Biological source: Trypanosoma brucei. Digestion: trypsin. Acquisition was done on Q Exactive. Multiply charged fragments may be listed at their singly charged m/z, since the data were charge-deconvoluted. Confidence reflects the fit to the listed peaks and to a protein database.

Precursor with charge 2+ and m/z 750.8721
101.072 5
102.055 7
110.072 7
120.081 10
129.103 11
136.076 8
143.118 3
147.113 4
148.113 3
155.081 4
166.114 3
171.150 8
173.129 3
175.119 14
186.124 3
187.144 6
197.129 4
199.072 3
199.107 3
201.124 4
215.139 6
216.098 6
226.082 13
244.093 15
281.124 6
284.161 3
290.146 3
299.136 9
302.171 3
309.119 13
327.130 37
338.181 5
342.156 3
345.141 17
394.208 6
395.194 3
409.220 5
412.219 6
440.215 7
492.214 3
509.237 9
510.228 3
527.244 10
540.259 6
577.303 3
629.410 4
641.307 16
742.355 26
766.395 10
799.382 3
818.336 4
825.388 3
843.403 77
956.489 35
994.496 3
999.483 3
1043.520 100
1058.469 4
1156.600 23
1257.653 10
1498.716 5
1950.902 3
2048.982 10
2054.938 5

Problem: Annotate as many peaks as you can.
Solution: {"y1 +R": 175.119, "y2 +Y": 338.181, "y3 +A": 409.220, "y4 +M": 540.259, "y5 +T": 641.307, "y6 +T": 742.355, "y7 +T": 843.403, "y8 +I": 956.489, "y9 +S": 1043.520, "y10 +L": 1156.600, "y11 +T": 1257.653, "b2 +EN": 244.093, "b3 +T": 345.141, "y7-H2O": 825.388, "b2-H2O": 226.082, "b3-H2O": 327.130, "b4-H2O": 440.215, "b5-H2O": 527.244, "a1": 102.055, "a2": 216.098, "internal LS-CO": 173.129, "internal TL-CO": 187.144, "internal TL-H2O": 197.129, "internal LS": 201.124, "internal TL": 215.139, "internal TLS-H2O": 284.161, "internal TLS": 302.171, "imm(Y)": 136.076}

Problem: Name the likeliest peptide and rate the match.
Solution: ENTLSITTTMAYR
Estimated confidence: 99%